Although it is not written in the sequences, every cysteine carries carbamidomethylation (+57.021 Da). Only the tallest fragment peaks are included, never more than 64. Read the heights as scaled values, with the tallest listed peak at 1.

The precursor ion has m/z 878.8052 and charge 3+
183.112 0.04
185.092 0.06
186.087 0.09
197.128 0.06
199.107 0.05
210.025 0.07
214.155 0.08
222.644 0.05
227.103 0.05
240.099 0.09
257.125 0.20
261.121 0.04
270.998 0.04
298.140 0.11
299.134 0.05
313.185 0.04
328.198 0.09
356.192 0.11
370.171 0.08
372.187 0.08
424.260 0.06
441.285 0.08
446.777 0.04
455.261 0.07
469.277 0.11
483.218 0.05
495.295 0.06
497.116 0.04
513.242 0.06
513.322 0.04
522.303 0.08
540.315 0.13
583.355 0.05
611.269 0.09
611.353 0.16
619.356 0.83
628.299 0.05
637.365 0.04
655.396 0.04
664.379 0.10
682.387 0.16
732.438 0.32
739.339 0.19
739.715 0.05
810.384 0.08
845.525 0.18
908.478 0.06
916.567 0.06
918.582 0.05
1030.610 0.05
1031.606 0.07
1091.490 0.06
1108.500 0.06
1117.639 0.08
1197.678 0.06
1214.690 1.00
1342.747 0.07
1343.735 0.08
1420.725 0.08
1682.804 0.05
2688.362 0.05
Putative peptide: AGVGALAAAPEAGQQQPSNALLPYALR (confident, 99%)
PTMs: none; Formula: C116H188N34O36; Backbone bonds with an ion: 15 of 26; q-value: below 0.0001; Observed mass: 2633.394 Da; Order taken from the database: A1-A5, P10-E11, A12-Q15, Y24-R27
Peak annotations: 185.092 [int. PS]; 186.087 [int. GQ]; 199.107 [int. PE-CO]; 227.103 [int. PE]; 257.125 [int. QQ]; 261.121 [int. PY]; 298.140 [int. APE]; 299.134 [int. PSN]; 313.185 [int. GALA]; 328.198 [a5]; 356.192 [b5]; 370.171 [int. PSNA]; 441.285 [a6]; 469.277 [b6]; 483.218 [int. PEAGQ]; 522.303 [y4]; 540.315 [b7]; 583.355 [a8]; 611.353 [b8]; 619.356 [y5]; 664.379 [b9-H2O]; 682.387 [b9]; 732.438 [y6]; 845.525 [y7]; 908.478 [b11]; 916.567 [y8]; 1030.610 [y9]; 1117.639 [y10]; 1214.690 [y11]; 1342.747 [y12]; 1420.725 [b16]

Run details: The study's record names Leishmania tarentolae and Trypanosoma cruzi cruzi. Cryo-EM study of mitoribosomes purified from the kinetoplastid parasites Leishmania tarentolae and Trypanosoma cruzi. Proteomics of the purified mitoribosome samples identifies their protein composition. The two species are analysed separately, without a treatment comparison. Peptides were generated by digestion with trypsin. Instrument: Q Exactive.